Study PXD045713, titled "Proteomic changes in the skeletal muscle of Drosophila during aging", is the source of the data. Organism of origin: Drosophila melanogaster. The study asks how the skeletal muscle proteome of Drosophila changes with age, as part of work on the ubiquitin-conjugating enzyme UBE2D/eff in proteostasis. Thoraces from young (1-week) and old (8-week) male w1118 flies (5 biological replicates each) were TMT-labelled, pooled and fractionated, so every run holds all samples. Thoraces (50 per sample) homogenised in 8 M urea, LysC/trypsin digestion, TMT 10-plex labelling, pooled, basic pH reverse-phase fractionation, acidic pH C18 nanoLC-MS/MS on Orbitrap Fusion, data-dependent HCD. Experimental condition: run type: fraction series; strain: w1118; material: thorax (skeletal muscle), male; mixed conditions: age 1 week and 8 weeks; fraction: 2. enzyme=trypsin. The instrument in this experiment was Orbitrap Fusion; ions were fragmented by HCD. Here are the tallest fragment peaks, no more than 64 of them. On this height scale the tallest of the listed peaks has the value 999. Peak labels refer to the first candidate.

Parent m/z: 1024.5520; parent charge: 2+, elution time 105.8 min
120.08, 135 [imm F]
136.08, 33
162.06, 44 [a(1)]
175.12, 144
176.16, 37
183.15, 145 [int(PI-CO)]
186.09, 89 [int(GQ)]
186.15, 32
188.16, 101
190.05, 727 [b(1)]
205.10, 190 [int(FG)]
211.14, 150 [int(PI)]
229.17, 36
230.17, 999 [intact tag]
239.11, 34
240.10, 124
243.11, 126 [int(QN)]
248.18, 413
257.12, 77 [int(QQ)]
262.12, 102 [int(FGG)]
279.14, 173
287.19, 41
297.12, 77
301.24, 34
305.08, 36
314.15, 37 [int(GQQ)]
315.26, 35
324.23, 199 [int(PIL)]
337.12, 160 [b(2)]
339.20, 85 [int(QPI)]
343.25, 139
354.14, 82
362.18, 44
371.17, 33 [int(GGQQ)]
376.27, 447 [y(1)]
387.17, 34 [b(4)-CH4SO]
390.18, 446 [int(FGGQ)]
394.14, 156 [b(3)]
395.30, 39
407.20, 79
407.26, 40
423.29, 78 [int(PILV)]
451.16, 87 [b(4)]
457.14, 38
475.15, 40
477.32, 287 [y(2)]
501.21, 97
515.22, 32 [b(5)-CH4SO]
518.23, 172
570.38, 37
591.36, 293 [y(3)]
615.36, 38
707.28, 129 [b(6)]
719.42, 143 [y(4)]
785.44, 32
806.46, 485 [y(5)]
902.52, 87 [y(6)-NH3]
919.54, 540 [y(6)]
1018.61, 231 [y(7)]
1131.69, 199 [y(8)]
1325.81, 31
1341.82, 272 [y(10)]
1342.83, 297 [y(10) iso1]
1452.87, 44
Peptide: (+42.01)-M(+15.99)FGGQQPILVLSQNTK(+229.16) 99%
Modified residues: acetylation on the N-terminus, oxidation on M1 and a TMT 6/10/11-plex tag on K16; Chemical formula: C88[13C]4H151N22[15N]O27S; Protein match: T-complex protein 1 subunit gamma (CCT3, P48605); Position in protein: 1-16; Observed mass: 2047.089 Da; Order taken from the database: P7-I8